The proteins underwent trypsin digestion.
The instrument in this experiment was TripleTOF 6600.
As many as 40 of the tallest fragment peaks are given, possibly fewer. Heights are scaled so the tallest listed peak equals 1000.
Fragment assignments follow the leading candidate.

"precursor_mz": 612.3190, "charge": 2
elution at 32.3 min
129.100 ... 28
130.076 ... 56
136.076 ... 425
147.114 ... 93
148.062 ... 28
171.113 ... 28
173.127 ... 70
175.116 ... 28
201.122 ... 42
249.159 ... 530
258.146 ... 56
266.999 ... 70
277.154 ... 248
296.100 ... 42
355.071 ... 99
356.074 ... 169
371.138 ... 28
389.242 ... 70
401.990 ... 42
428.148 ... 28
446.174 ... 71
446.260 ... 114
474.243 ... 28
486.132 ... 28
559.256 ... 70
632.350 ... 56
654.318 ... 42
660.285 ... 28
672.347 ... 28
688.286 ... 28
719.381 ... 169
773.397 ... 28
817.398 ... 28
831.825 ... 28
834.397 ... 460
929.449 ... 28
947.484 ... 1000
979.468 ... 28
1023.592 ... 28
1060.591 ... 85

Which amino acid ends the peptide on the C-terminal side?
Lysine [K].

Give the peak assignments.
m/z 147.114: y(1)
m/z 389.242: y(3)
m/z 446.260: y(4)
m/z 632.350: y(5)
m/z 719.381: y(6)
m/z 834.397: y(7)
m/z 947.484: y(8)
m/z 474.243: y(8)^2+
m/z 277.154: b(2)
m/z 258.146: y(2)-H2O
m/z 817.398: b(7)-H2O
m/z 249.159: a(2)
m/z 171.113: int GI
m/z 136.076: immonium Y

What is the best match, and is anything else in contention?
YLIDSWGIEK (very strong)

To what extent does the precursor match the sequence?
Using the theoretical m/z of 612.3190, one obtains an error of 0.0 ppm.